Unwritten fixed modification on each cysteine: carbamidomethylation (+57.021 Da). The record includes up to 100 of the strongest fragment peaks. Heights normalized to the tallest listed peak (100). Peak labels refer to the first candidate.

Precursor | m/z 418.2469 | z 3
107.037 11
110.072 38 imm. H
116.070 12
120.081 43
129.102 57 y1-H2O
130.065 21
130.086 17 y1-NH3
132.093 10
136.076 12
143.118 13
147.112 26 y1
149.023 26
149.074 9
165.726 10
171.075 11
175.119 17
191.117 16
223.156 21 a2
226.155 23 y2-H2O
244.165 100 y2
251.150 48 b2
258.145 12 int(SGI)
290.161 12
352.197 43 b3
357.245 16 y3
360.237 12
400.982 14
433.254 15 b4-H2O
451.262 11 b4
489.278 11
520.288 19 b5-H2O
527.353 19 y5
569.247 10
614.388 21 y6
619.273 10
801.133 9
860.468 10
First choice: HITVSTSGIIPK (confidence 99%)
Mods: none | Molecular formula: C56H97N15O17 | Theoretical neutral mass: 1251.7187 Da | Error: +0.1 ppm | Cleavages seen: 8 of 11 | Residues whose order the peaks leave open: H1-I2, S5-T6, G8-I9

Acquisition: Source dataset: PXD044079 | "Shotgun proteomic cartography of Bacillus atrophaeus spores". The sample derives from Bacillus atrophaeus ATCC 9372. Experimental condition: strain: ATCC 9372; material: spores; extract: SDS-PAGE single band, trypsin digest. The protease here was trypsin. MS/MS acquired on Q Exactive HF.